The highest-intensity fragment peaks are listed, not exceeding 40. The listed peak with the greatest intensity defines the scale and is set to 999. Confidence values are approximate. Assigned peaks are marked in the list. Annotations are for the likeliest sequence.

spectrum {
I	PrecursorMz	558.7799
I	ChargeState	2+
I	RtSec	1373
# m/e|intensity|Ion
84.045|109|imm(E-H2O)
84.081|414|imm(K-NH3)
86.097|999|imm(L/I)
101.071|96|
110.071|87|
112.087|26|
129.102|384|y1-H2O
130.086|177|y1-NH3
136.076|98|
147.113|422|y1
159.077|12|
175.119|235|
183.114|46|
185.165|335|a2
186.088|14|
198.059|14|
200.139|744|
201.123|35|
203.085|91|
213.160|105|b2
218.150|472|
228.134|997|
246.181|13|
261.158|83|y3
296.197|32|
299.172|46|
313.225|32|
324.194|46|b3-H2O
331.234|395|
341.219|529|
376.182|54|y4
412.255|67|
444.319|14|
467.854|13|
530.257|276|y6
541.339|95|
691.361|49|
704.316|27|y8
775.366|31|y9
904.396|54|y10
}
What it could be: {"IVEASSPGN[Deamidated]GGK": 0.95}
Modifications: deamidation on N9 | Monoisotopic mass: 1115.5459 Da | Precursor error: -0.6 ppm | Explained intensity: 45% | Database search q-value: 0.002

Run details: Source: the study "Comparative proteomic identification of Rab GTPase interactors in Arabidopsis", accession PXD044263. The sample was taken from Arabidopsis thaliana. Recorded for this sample: strain: Col-0; material: roots; treatment: naphthyl acetic acid; dose: 5 µM; time: 3 days after treatment (17 days growth); medium: 0.3x Murashige and Skoog, 1% sucrose, liquid; extract: anti-GFP co-immunoprecipitation of crosslinked microsomes. Proteins were proteolysed with trypsin. The instrument in this experiment was Q Exactive.